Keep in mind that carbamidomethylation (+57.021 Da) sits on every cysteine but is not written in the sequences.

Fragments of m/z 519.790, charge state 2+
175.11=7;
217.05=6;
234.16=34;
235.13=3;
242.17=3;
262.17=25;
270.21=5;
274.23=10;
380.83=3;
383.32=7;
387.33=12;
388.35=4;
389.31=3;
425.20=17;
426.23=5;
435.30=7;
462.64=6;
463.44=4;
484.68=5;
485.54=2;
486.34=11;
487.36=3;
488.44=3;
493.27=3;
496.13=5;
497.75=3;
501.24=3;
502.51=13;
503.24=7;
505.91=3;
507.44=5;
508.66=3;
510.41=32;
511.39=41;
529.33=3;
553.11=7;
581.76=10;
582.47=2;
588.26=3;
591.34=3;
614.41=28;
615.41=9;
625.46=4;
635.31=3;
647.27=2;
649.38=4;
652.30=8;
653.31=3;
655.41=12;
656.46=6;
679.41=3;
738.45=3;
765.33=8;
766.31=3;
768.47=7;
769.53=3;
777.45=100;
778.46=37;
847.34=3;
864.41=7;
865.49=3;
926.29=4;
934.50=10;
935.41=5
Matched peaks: 175.11 y1 +R; 274.23 y2 +V; 387.33 y3 +I; 486.34 y4 +V; 614.41 y5 +Q; 777.45 y6 +Y; 262.17 b2 +NF; 425.20 b3 +Y; 652.30 b5 +QV; 765.33 b6 +I; 864.41 b7 +V; 635.31 b5-NH3; 847.34 b7-NH3; 234.16 a2; 510.41 precursor-H2O^2; 388.35 y3 M+1; 426.23 b3 M+1; 487.36 y4 M+1; 615.41 y5 M+1; 653.31 b5 M+1; 766.31 b6 M+1; 778.46 y6 M+1; 865.49 b7 M+1
Plausible peptides:
1. NFYQVIVR [0.99]
Intensity explained: 61%
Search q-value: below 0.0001

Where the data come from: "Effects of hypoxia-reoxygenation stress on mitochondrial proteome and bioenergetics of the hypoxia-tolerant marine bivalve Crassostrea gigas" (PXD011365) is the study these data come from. The sample analysed here came from Magallana gigas. Sample details: material: gill mitochondria; extract: phosphoprotein-enriched mitochondrial proteins. Peptides were generated by digestion with trypsin. Fragment tolerance: 0.5 m/z.